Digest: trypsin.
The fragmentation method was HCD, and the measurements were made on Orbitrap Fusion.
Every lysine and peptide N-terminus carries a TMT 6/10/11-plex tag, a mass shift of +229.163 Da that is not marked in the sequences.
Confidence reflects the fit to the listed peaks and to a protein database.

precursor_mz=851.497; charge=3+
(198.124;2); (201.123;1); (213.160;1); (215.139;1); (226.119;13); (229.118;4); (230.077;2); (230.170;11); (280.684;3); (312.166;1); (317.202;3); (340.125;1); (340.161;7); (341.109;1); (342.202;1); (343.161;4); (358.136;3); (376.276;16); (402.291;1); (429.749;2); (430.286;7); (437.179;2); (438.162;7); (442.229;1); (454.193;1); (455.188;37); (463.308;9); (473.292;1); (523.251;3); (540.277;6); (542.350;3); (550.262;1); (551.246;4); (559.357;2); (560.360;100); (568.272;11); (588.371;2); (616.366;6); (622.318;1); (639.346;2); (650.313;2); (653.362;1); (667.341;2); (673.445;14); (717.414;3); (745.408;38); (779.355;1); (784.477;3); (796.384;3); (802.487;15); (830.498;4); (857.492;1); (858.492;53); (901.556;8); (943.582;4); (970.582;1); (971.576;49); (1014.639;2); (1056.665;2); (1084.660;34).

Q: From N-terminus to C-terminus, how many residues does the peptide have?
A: 18 residues.

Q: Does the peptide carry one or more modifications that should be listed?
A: No modifications to list.

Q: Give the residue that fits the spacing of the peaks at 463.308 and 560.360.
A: The difference is 97.052, which corresponds to proline (P), residue mass 97.053.

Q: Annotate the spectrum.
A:
- 198.124: int PQ-CO
- 201.123: int DL-CO
- 213.160: int LV
- 226.119: int PQ
- 229.118: int DL
- 230.077: int ND
- 230.170: cleaved tag
- 280.684: y3^2+
- 317.202: b1
- 340.161: int PQN
- 342.202: int LVE
- 343.161: int NDL
- 358.136: int QND
- 376.276: y1
- 402.291: a2
- 430.286: b2
- 442.229: int NDLV
- 455.188: int PQND
- 463.308: y2
- 542.350: y3-H2O
- 560.360: y3
- 568.272: int PQNDL
- 588.371: a3
- 616.366: b3
- 667.341: int PQNDLV
- 673.445: y4
- 717.414: a4
- 745.408: b4
- 784.477: y5-H2O
- 802.487: y5
- 830.498: a5
- 858.492: b5
- 901.556: y6
- 943.582: a6
- 971.576: b6
- 1014.639: y7
- 1056.665: a7
- 1084.660: b7

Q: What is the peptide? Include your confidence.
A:
  SLWELILPQNDLVEIPSK: almost certain, 99%